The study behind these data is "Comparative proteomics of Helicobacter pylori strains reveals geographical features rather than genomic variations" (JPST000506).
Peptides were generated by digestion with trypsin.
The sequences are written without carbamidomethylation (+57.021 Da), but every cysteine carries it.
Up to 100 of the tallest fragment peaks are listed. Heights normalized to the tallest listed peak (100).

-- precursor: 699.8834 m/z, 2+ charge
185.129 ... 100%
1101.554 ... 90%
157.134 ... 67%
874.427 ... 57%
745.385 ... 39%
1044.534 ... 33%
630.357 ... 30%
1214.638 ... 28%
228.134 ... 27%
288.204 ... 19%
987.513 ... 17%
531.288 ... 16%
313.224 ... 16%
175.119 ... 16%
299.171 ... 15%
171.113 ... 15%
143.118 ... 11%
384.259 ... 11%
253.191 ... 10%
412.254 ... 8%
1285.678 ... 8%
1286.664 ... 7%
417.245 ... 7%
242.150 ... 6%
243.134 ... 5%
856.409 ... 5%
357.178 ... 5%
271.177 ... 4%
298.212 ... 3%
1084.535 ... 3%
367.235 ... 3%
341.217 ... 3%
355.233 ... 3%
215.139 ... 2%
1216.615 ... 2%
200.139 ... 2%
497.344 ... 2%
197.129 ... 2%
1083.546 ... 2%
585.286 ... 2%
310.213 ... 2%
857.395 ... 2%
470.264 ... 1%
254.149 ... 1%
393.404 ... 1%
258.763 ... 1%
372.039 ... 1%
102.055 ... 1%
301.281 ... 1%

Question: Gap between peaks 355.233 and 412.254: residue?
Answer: With a residue mass of 57.021, glycine (G) matches the gap of 57.021.

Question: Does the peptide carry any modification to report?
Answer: Negative.

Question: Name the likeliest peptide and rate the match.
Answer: IALGGLEDVNELR
Probability: 0.99
Could also be: nothing close

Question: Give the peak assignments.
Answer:
ion	m/z
E immonium	102.055
internal LG-CO	143.118
a2	157.134
internal LG	171.113
y1	175.119
b2	185.129
internal LE-CO	215.139
internal LGG	228.134
internal ALG	242.150
internal LE	243.134
y2-NH3	271.177
y2	288.204
b3	298.212
internal ALGG	299.171
internal LGGL	341.217
b4	355.233
internal NEL	357.178
a5	384.259
b5	412.254
y3	417.245
y4	531.288
y5	630.357
y6	745.385
y7-H2O	856.409
y7-NH3	857.395
y7	874.427
y8	987.513
y9	1044.534
y10-H2O	1083.546
y10-NH3	1084.535
y10	1101.554
y11	1214.638
y12	1285.678

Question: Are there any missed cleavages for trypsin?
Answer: It has none.

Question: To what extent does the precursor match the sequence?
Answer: Taking 699.8830 as the calculated m/z, the error equals +0.6 ppm.